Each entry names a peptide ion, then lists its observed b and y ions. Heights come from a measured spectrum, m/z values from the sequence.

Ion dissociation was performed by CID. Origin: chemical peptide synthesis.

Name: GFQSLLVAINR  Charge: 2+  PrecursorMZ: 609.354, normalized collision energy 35
| 175.1190 | 1 | [y1]
| 205.0972 | 2 | [b2]
| 289.1619 | 35 | [y2]
| 333.1557 | 4 | [b3]
| 402.2459 | 69 | [y3]
| 420.1878 | 4 | [b4]
| 473.2831 | 88 | [y4]
| 507.3087 | 14 | [y9²⁺]
| 533.2719 | 41 | [b5]
| 572.3515 | 67 | [y5]
| 580.8430 | 1 | [y10²⁺]
| 646.3559 | 44 | [b6]
| 685.4355 | 100 | [y6]
| 745.4243 | 63 | [b7]
| 798.5196 | 11 | [y7]
| 816.4614 | 56 | [b8]
| 885.5516 | 16 | [y8]
| 929.5455 | 40 | [b9]
| 1013.6102 | 2 | [y9]
| 1043.5884 | 4 | [b10]

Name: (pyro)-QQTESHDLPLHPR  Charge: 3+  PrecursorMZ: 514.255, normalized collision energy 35
| 175.1190 | 5 | [y1]
| 205.1190 | 5 | [y3²⁺]
| 240.0979 | 10 | [b2]
| 261.6610 | 3 | [y4²⁺]
| 272.1717 | 24 | [y2]
| 310.1874 | 63 | [y5²⁺]
| 341.1456 | 11 | [b3]
| 366.7294 | 100 | [y6²⁺]
| 405.1566 | 3 | [b7²⁺]
| 409.2306 | 45 | [y3]
| 424.2429 | 6 | [y7²⁺]
| 461.6987 | 5 | [b8²⁺]
| 470.1881 | 4 | [b4]
| 492.7723 | 18 | [y8²⁺]
| 522.3147 | 18 | [y4]
| 536.2883 | 44 | [y9²⁺]
| 557.2202 | 2 | [b5]
| 600.8096 | 22 | [y10²⁺]
| 619.3674 | 54 | [y5]
| 635.2966 | 12 | [b11²⁺]
| 651.3335 | 39 | [y11²⁺]
| 683.8229 | 17 | [b12²⁺]
| 694.2791 | 11 | [b6]
| 732.4515 | 5 | [y6]
| 809.3060 | 63 | [b7]
| 847.4785 | 5 | [y7]
| 922.3901 | 33 | [b8]
| 1132.5270 | 7 | [b10]

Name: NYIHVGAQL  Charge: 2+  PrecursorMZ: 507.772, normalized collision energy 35
| 260.1605 | 6 | [y2]
| 278.1135 | 37 | [b2]
| 331.1976 | 2 | [y3]
| 369.2189 | 3 | [y7²⁺]
| 378.1954 | 3 | [b7²⁺]
| 388.2191 | 3 | [y4]
| 391.1976 | 15 | [b3]
| 442.2247 | 100 | [b8²⁺]
| 450.7505 | 7 | [y8²⁺]
| 487.2875 | 8 | [y5]
| 528.2565 | 7 | [b4]
| 624.3464 | 22 | [y6]
| 627.3250 | 10 | [b5]
| 684.3464 | 5 | [b6]
| 737.4304 | 100 | [y7]
| 755.3835 | 17 | [b7]
| 883.4421 | 21 | [b8]
| 900.4938 | 1 | [y8]

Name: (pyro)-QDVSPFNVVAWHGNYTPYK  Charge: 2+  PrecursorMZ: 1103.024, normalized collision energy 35
| 407.2289 | 29 | [y3]
| 413.1667 | 4 | [b4]
| 508.2766 | 10 | [y4]
| 510.2195 | 4 | [b5]
| 583.2749 | 1 | [y9²⁺]
| 657.2878 | 12 | [b6]
| 668.3276 | 1 | [y11²⁺]
| 671.3399 | 5 | [y5]
| 767.8573 | 1 | [b14²⁺]
| 771.3308 | 8 | [b7]
| 774.8834 | 6 | [y13²⁺]
| 785.3828 | 9 | [y6]
| 842.4043 | 58 | [y7]
| 848.4175 | 1 | [y14²⁺]
| 849.3890 | 1 | [b15²⁺]
| 870.3992 | 100 | [b8]
| 896.9439 | 83 | [y15²⁺]
| 899.9128 | 2 | [b16²⁺]
| 940.4600 | 27 | [y16²⁺]
| 969.4677 | 19 | [b9]
| 979.4632 | 78 | [y8]
| 989.9941 | 52 | [y17²⁺]
| 1029.9708 | 6 | [b18²⁺]
| 1040.5048 | 17 | [b10]
| 1047.5076 | 2 | [y18²⁺]
| 1165.5425 | 71 | [y9]
| 1226.5841 | 7 | [b11]
| 1236.5796 | 93 | [y10]
| 1335.6481 | 67 | [y11]
| 1363.6429 | 21 | [b12]
| 1420.6644 | 6 | [b13]
| 1434.7164 | 13 | [y12]
| 1534.7074 | 7 | [b14]
| 1548.7594 | 10 | [y13]
| 1695.8278 | 3 | [y14]
| 1697.7706 | 10 | [b15]
| 1792.8806 | 2 | [y15]
| 1798.8184 | 15 | [b16]

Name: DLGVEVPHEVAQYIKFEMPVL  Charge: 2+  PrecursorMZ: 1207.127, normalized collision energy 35
| 385.2082 | 3 | [b4]
| 459.2636 | 10 | [y4]
| 514.2507 | 9 | [b5]
| 538.2745 | 1 | [b10²⁺]
| 573.7931 | 2 | [b11²⁺]
| 588.3062 | 3 | [y5]
| 613.3192 | 15 | [b6]
| 634.3414 | 2 | [y10²⁺]
| 637.8224 | 3 | [b12²⁺]
| 669.8599 | 3 | [y11²⁺]
| 710.3719 | 4 | [b7]
| 719.3942 | 6 | [y12²⁺]
| 735.3746 | 7 | [y6]
| 775.8961 | 4 | [b14²⁺]
| 783.9155 | 2 | [y13²⁺]
| 839.9436 | 6 | [b15²⁺]
| 847.4308 | 11 | [b8]
| 852.4449 | 4 | [y14²⁺]
| 863.4695 | 33 | [y7]
| 900.9713 | 19 | [y15²⁺]
| 913.4778 | 15 | [b16²⁺]
| 950.5055 | 12 | [y16²⁺]
| 976.5536 | 34 | [y8]
| 977.9991 | 42 | [b17²⁺]
| 1015.0268 | 9 | [y17²⁺]
| 1043.5193 | 71 | [b18²⁺]
| 1064.5610 | 8 | [y18²⁺]
| 1075.5419 | 81 | [b10]
| 1092.0457 | 19 | [b19²⁺]
| 1093.0718 | 26 | [y19²⁺]
| 1139.6169 | 22 | [y9]
| 1141.5800 | 77 | [b20²⁺]
| 1146.5790 | 26 | [b11]
| 1149.6138 | 99 | [y20²⁺]
| 1267.6755 | 6 | [y10]
| 1274.6376 | 30 | [b12]
| 1338.7126 | 20 | [y11]
| 1437.7009 | 44 | [b13]
| 1550.7849 | 100 | [b14]
| 1566.8236 | 11 | [y13]
| 1678.8799 | 15 | [b15]
| 1703.8826 | 4 | [y14]
| 1800.9353 | 75 | [y15]
| 1825.9484 | 5 | [b16]
| 1900.0037 | 5 | [y16]
| 1954.9908 | 15 | [b17]

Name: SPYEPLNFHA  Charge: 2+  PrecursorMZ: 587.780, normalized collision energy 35
| 185.0921 | 2 | [b2]
| 227.1139 | 3 | [y2]
| 348.1554 | 11 | [b3]
| 349.6847 | 13 | [y6²⁺]
| 374.1823 | 3 | [y3]
| 477.1980 | 39 | [b4]
| 488.2252 | 5 | [y4]
| 495.7376 | 9 | [y8²⁺]
| 543.2562 | 20 | [b9²⁺]
| 544.2640 | 21 | [y9²⁺]
| 574.2507 | 1 | [b5]
| 601.3093 | 2 | [y5]
| 687.3348 | 2 | [b6]
| 698.3621 | 100 | [y6]
| 801.3777 | 1 | [b7]
| 827.4046 | 14 | [y7]
| 948.4462 | 3 | [b8]
| 990.4680 | 15 | [y8]

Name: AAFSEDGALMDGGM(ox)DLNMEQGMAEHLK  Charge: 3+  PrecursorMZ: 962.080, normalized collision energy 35
| 377.1819 | 3 | [b4]
| 397.2558 | 4 | [y3]
| 457.2317 | 2 | [y8²⁺]
| 506.2245 | 5 | [b5]
| 526.2984 | 3 | [y4]
| 587.2732 | 4 | [y10²⁺]
| 597.3355 | 5 | [y5]
| 621.2515 | 7 | [b6]
| 644.2947 | 8 | [y11²⁺]
| 678.2729 | 3 | [b7]
| 700.8367 | 5 | [y12²⁺]
| 728.3760 | 3 | [y6]
| 749.3101 | 16 | [b8]
| 758.3502 | 6 | [y13²⁺]
| 785.3975 | 9 | [y7]
| 831.8679 | 3 | [y14²⁺]
| 860.3786 | 9 | [y15²⁺]
| 862.3941 | 22 | [b9]
| 888.8893 | 34 | [y16²⁺]
| 913.4560 | 5 | [y8]
| 946.4028 | 63 | [y17²⁺]
| 993.4346 | 8 | [b10]
| 1011.9230 | 100 | [y18²⁺]
| 1042.4987 | 10 | [y9]
| 1068.4651 | 90 | [y19²⁺]
| 1103.9836 | 20 | [y20²⁺]
| 1108.4615 | 11 | [b11]
| 1132.4944 | 52 | [y21²⁺]
| 1165.4830 | 3 | [b12]
| 1173.5391 | 2 | [y10]
| 1190.0078 | 60 | [y22²⁺]
| 1222.5045 | 2 | [b13]
| 1254.5292 | 29 | [y23²⁺]
| 1287.5820 | 1 | [y11]
| 1298.0452 | 41 | [y24²⁺]
| 1313.0216 | 4 | [b25²⁺]
| 1369.5399 | 2 | [b14]
| 1371.5793 | 14 | [y25²⁺]
| 1400.6661 | 2 | [y12]
| 1484.5668 | 1 | [b15]
| 1776.7714 | 1 | [y16]

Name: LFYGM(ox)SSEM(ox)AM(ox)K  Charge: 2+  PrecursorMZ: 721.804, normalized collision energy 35
| 261.1598 | 12 | [b2]
| 294.1482 | 4 | [y2]
| 365.1853 | 5 | [y3]
| 424.2231 | 7 | [b3]
| 481.2445 | 6 | [b4]
| 510.1957 | 2 | [y9²⁺]
| 512.2207 | 10 | [y4]
| 591.7274 | 100 | [y10²⁺]
| 628.2800 | 9 | [b5]
| 641.2633 | 8 | [y5]
| 665.2616 | 15 | [y11²⁺]
| 728.2953 | 4 | [y6]
| 802.3440 | 2 | [b7]
| 815.3274 | 31 | [y7]
| 931.3866 | 4 | [b8]
| 962.3628 | 13 | [y8]
| 1019.3842 | 44 | [y9]
| 1078.4220 | 5 | [b9]
| 1149.4591 | 3 | [b10]
| 1182.4475 | 31 | [y10]
| 1296.4945 | 9 | [b11]